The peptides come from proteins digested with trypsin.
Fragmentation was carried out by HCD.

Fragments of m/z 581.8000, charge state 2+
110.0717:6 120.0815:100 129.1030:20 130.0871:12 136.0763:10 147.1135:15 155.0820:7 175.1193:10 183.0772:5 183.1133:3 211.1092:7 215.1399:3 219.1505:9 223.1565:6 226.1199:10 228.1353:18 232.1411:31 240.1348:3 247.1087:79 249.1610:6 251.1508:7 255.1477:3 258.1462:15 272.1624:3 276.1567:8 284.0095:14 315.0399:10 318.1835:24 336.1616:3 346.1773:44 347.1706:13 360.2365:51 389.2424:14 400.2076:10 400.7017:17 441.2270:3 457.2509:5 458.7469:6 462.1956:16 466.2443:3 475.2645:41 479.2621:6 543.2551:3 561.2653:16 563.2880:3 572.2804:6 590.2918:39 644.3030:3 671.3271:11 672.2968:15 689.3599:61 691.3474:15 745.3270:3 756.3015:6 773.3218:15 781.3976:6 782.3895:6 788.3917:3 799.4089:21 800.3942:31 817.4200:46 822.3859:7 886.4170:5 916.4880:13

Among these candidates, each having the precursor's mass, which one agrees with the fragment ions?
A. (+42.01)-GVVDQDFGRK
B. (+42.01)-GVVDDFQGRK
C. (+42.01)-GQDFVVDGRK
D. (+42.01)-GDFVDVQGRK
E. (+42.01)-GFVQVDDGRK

E.

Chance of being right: 0.99
Assigned peaks:
120.0815: imm. F
129.1030: y_1-H2O
130.0871: y_1-NH3
147.1135: y_1
228.1353: VQ internal
247.1087: b_2
318.1835: a_3
346.1773: b_3
360.2365: y_3
400.2076: y_7-H2O++
400.7017: y_7-NH3++
457.2509: y_4-H2O
458.7469: y_8++
475.2645: y_4
572.2804: y_5-H2O
590.2918: y_5
689.3599: y_6
799.4089: y_7-H2O
800.3942: y_7-NH3
817.4200: y_7
916.4880: y_8